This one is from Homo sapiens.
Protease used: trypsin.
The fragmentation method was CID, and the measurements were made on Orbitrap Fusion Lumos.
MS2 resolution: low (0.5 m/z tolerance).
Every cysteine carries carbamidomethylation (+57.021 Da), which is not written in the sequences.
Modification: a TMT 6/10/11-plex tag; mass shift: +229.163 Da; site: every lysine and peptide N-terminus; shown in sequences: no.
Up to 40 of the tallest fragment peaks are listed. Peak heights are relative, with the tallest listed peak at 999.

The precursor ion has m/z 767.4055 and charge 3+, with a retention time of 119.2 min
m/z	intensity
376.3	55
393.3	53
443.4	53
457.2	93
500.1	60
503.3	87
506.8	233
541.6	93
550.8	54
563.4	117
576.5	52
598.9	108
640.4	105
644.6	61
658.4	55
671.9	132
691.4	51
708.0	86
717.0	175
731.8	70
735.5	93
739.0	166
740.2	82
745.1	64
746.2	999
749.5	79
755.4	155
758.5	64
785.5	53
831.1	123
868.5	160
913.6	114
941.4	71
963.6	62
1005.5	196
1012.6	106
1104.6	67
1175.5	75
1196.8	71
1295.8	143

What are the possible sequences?
ALNQEQVIAVHIDNGFM(ox)R, almost certain

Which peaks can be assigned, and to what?
503.3 -> y8^2, 506.8 -> b7^2, 563.4 -> b8^2, 598.9 -> b9^2, 640.4 -> y5, 708.0 -> b11-18^2, 717.0 -> b11^2, 749.5 -> y13-18^2, 755.4 -> y6, 758.5 -> y13^2, 785.5 -> b5, 831.1 -> b13^2, 868.5 -> y7, 913.6 -> b6, 1005.5 -> y8, 1012.6 -> b7, 1104.6 -> y9, 1175.5 -> y10, 1196.8 -> b9, 1295.8 -> b10

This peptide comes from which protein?
GMP synthase [glutamine-hydrolyzing] (GMPS, P49915), residues 259 to 276.

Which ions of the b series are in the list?
b5, b6, b7, b8, b9, b10, b11 and b13.

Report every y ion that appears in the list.
y5, y6, y7, y8, y9, y10 and y13.

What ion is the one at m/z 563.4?
The ion b8^2 gives the peak at m/z 563.4; it corresponds to the first 8 residues (ALNQEQVI), charge 2+.